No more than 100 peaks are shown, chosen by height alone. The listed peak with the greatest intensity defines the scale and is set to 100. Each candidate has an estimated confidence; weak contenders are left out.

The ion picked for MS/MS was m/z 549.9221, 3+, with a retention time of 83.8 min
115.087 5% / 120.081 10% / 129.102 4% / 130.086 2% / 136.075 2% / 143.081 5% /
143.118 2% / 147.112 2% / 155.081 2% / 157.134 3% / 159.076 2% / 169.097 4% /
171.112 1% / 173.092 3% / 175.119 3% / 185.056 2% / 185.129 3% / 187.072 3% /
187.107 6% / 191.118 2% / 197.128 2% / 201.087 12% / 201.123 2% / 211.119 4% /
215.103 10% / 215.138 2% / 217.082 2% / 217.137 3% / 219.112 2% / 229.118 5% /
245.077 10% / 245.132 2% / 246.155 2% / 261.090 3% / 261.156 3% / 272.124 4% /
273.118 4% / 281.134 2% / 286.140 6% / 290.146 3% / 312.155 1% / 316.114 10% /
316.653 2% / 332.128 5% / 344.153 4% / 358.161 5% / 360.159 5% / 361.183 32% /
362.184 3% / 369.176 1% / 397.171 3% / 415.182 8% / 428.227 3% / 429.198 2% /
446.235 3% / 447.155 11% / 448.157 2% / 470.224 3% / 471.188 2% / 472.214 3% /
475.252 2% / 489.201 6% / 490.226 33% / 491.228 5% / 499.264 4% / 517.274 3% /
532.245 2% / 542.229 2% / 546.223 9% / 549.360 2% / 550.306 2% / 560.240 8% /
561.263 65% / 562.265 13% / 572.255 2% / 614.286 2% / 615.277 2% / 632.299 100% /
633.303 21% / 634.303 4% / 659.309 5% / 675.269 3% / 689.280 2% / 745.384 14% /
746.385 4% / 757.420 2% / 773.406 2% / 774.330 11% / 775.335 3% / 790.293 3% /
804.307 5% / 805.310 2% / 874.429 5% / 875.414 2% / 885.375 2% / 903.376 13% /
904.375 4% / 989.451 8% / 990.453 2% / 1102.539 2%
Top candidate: VDAEMLDEIAAEARD
ID confidence: very strong
Mods: none | Chemical formula: C67H110N18O28S | Theoretical neutral mass: 1646.7458 Da | Error: -0.8 ppm | Backbone bonds with an ion: 12 of 14 | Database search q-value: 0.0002
Ions assigned: y2 = 290.146; y3 = 361.183; y4 = 490.226; y5 = 561.263; y5^2 = 281.134; y6 = 632.299; y6^2 = 316.653; y7 = 745.384; y8 = 874.429; y9 = 989.451; y10 = 1102.539; b2 = 215.103; b3 = 286.140; b4 = 415.182; b5 = 546.223; b6 = 659.309; b7 = 774.330; b8 = 903.376; y2-NH3 = 273.118; y3-NH3 = 344.153; y4-H2O = 472.214; y6-H2O = 614.286; y6-NH3 = 615.277; b4-H2O = 397.171; a2 = 187.107; int(AA-CO) = 115.087; int(AA) = 143.081; int(IA-CO) = 157.134; int(DA-CO) = 159.076; int(AE-CO) = 173.092; int(IA) = 185.129; int(DA) = 187.072; int(AE) = 201.087; int(LD-CO) = 201.123; int(DE-CO) = 217.082; int(ML-CO) = 217.137; int(LD) = 229.118; int(DE) = 245.077; int(ML) = 245.132; int(EM) = 261.090; int(AAE) = 272.124; int(DAE) = 316.114; int(AEM) = 332.128; int(LDE) = 358.161; int(MLD) = 360.159; int(AEAR) = 428.227; int(DEIA) = 429.198; int(DAEM) = 447.155; int(EMLD) = 489.201; y3 13C = 362.184; int(DAEM) 13C = 448.157; y4 13C = 491.228; y5 13C = 562.265; y6 13C = 633.303; y6 13C2 = 634.303; y7 13C = 746.385; b7 13C = 775.335; b8 13C = 904.375; y9 13C = 990.453

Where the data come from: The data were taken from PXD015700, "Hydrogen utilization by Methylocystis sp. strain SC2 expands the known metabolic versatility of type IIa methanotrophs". Sample species: Methylocystis hydrogenophila. Digestion: trypsin. MS instrument: Q Exactive.